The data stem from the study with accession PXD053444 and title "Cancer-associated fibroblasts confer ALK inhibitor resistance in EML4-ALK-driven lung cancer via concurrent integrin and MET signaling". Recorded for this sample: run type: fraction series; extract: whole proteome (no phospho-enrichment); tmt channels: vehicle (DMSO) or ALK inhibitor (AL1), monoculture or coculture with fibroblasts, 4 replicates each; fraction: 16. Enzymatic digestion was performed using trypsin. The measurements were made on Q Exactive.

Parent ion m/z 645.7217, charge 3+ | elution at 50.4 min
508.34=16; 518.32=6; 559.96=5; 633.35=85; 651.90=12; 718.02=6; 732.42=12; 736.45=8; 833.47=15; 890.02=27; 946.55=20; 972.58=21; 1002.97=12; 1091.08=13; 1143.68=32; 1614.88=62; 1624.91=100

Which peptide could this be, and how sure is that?
- (tmtpro)-GGVDVTLPRVEGK(tmtpro), 0.99

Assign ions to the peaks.
ion	m/z
b(4)	633.35
y(6)-17	972.58
b(7)	946.55
y(2)	508.34
b(6)	833.47
b(5)	732.42
y(9)^2	651.90
y(4)	736.45
b(3)	518.32

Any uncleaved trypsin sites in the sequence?
1, located after R9.